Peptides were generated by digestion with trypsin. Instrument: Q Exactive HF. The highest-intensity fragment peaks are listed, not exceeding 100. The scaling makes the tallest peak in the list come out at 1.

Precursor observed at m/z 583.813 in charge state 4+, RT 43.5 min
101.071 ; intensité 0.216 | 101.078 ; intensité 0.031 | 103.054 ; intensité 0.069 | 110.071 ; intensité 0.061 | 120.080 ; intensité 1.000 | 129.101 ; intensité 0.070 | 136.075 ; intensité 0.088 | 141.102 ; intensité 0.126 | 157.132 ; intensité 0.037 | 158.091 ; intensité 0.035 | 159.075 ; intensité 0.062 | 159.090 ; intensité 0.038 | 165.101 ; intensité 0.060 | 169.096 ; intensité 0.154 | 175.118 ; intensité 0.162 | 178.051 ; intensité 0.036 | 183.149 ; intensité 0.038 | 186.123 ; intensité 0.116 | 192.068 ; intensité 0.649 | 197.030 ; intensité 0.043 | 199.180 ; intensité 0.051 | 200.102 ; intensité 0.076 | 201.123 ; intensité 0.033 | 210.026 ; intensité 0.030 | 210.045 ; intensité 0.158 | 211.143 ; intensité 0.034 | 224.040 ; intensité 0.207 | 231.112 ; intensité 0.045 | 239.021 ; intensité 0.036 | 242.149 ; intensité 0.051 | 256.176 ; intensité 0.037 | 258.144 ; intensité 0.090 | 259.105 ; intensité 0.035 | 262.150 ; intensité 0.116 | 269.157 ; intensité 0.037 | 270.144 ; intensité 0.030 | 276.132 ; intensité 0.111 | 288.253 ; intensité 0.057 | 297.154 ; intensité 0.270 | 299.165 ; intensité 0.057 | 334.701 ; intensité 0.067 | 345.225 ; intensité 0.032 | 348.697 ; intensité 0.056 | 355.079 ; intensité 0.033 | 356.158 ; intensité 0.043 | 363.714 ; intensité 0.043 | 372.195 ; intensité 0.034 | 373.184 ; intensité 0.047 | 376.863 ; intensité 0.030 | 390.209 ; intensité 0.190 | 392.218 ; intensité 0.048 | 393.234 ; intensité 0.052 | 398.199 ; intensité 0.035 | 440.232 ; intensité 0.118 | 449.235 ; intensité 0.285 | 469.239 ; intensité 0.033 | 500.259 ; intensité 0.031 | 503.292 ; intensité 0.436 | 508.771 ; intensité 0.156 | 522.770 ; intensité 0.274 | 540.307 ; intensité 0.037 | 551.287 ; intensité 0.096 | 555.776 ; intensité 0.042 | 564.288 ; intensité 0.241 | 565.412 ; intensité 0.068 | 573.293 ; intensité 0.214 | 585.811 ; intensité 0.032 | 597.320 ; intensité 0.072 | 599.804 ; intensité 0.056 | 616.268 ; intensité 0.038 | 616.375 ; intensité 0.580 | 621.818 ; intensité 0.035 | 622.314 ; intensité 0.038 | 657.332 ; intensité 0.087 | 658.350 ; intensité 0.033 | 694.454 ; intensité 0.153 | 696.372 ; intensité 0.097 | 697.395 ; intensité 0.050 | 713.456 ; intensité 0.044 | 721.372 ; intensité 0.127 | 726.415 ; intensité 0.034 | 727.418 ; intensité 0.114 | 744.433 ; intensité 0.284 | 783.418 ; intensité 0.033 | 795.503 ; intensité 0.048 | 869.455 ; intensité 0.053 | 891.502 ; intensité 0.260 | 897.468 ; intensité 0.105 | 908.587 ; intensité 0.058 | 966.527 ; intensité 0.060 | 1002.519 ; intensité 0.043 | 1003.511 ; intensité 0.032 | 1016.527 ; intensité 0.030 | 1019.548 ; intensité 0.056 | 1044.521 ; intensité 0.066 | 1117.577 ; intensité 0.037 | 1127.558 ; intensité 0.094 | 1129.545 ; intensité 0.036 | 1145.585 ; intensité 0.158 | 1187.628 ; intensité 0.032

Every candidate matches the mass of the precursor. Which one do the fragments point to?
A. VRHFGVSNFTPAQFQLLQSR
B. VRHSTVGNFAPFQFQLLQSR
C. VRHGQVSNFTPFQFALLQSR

Option: A; peptide: VRHFGVSNFTPAQFQLLQSR. Matched ions (b and y): 25 for A, 12 for B and 8 for C.

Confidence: 99%
Fragment ions: 101.07 [immonium Q], 110.07 [immonium H], 120.08 [b2-NH3++], 141.10 [internal-PA-CO], 158.09 [y1-NH3], 169.10 [internal-PA], 175.12 [y1], 200.10 [internal-AQ], 242.15 [internal-QL], 256.18 [b2], 262.15 [y2], 270.14 [internal-TPA], 276.13 [internal-QF], 297.15 [internal-PAQ], 299.17 [b5++], 348.70 [b6++], 363.71 [y6-H2O++], 372.20 [y3-H2O], 373.18 [y3-NH3], 390.21 [y3], 392.22 [b7++], 393.23 [b3], 398.20 [internal-TPAQ], 440.23 [b8-H2O++], 449.24 [b8++], 503.29 [y4], 522.77 [b9++], 540.31 [b4], 564.29 [b10-H2O++], 573.29 [b10++], 585.81 [y10-NH3++], 597.32 [b5], 616.38 [y5], 621.82 [b11++], 622.31 [b11++ isotope], 657.33 [b12++], 721.37 [b13++], 726.42 [y6-H2O], 727.42 [y6-NH3], 744.43 [y6], 783.42 [b7], 891.50 [y7], 897.47 [b8], 1002.52 [y8-NH3], 1019.55 [y8], 1044.52 [b9], 1127.56 [b10-H2O], 1145.59 [b10]